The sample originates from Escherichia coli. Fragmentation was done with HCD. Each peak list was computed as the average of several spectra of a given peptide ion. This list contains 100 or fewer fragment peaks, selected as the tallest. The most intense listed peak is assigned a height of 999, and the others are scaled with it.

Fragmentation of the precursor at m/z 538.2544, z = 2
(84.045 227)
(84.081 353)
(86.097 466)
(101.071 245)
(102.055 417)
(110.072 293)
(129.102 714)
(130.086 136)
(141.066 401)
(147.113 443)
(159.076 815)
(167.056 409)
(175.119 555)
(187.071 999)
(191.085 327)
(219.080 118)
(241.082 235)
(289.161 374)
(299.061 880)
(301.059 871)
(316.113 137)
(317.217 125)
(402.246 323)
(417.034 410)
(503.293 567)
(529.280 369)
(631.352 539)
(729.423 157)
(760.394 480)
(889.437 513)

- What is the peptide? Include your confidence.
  {"GEEEQTLNR": "99%"}

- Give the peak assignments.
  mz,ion
84.045,imm. E-H2O
86.097,imm. L/I
101.071,imm. Q
102.055,imm. E
159.076,a2
175.119,y1
187.071,b2
289.161,y2
316.113,b3
402.246,y3
503.293,y4
631.352,y5
760.394,y6
889.437,y7

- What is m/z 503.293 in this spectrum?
  That's y4 at m/z 503.293, in other words the last 4 residues (TLNR), charge 1+.

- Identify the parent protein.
  UPF0759 protein YecE (yecE, P37348), residues 140 to 148.